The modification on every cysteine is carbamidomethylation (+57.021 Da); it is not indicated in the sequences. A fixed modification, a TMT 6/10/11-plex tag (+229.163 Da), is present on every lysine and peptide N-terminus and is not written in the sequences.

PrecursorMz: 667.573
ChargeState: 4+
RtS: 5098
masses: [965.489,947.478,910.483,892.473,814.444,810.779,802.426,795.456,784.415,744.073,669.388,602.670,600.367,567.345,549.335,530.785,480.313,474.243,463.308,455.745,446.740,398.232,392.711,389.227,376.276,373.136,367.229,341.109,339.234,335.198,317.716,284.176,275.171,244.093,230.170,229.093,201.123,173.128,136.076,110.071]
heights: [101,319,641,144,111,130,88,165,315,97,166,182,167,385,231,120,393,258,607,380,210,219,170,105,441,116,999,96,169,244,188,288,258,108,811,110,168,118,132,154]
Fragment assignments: 367.229 b1, 230.170 intact tag, 910.483 b6, 463.308 y2, 376.276 y1, 480.313 b2, 567.345 b3, 455.745 b6^2, 947.478 y6-98, 784.415 y5-98, 284.176 b3^2, 275.171 b3-18^2, 474.243 y6-98^2, 335.198 y4-98^2, 549.335 b3-18, 398.232 b5^2, 446.740 b6-18^2, 392.711 y5-98^2, 339.234 a1, 201.123 internal-IS, 600.367 y3, 669.388 y4-98, 795.456 b5, 110.071 imm. H, 892.473 b6-18, 136.076 imm. Y, 530.785 y7-98^2, 173.128 internal-IS-28, 373.136 internal-NEE, 229.093 internal-NN, 244.093 internal-NE, 389.227 b5-18^2
Candidates, best first:
- HISLDDINNEEIYDS(ph)HSK (99%)
Calculated monoisotopic mass: 2666.2631 Da | Intensity explained: 90% | Protein match: Uncharacterized protein (PF3D7_1312800, Q8IEJ4) | Species: Plasmodium falciparum | Measured neutral mass: 2666.263 Da | Residues whose order the peaks leave open: L4-D5, I7-S15

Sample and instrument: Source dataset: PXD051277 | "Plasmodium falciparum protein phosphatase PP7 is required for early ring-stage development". The sample analysed here came from Plasmodium falciparum 3D7. Conditions of this sample: strain: 3D7 DiCre PP7-HA:loxP; material: schizonts (saponin-lysed parasite pellet); medium: RPMI 1640 with Albumax II in human erythrocytes; extract: SMOAC phosphopeptide enrichment, basic reversed-phase fractionation; tmt channels: vehicle (DMSO) vs rapamycin-induced PP7 disruption, 5 each; fraction: fraction 4. The digestion used trypsin. Acquisition: HCD on Orbitrap Eclipse.